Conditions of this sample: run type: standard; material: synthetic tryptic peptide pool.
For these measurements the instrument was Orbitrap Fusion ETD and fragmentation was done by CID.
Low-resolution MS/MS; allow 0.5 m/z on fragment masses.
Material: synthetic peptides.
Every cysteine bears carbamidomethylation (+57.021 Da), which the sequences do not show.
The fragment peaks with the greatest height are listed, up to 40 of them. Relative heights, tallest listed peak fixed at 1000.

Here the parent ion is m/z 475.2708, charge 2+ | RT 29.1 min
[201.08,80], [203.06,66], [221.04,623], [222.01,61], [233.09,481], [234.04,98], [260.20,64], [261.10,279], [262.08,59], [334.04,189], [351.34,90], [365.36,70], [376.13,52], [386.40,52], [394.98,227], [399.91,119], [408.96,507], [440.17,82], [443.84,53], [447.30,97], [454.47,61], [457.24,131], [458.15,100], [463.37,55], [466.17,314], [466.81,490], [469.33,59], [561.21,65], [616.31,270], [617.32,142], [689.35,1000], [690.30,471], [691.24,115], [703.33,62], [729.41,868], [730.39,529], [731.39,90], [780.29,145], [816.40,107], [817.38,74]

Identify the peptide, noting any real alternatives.
- FIKQVLSD [0.98]

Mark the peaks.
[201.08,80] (?), [203.06,66] (y2-H2O), [221.04,623] (y2), [222.01,61] (?), [233.09,481] (a2), [234.04,98] (?), [260.20,64] (?), [261.10,279] (b2), [262.08,59] (?), [334.04,189] (y3), [351.34,90] (?), [365.36,70] (b6^2+), [376.13,52] (?), [386.40,52] (?), [394.98,227] (?), [399.91,119] (?), [408.96,507] (b7^2+), [440.17,82] (?), [443.84,53] (?), [447.30,97] (?), [454.47,61] (?), [457.24,131] (?), [458.15,100] (?), [463.37,55] (?), [466.17,314] (prec-H2O^2+), [466.81,490] (?), [469.33,59] (?), [561.21,65] (y5), [616.31,270] (b5), [617.32,142] (b5 isotope), [689.35,1000] (y6), [690.30,471] (y6 isotope), [691.24,115] (?), [703.33,62] (?), [729.41,868] (b6), [730.39,529] (b6 isotope), [731.39,90] (?), [780.29,145] (?), [816.40,107] (b7), [817.38,74] (?)

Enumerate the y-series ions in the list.
y2, y3, y5 and y6.

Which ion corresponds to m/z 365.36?
m/z: 365.36 | Ion: b6^2+ | Description: the first 6 residues (FIKQVL), charge 2+

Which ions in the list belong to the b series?
b2, b5, b6 and b7.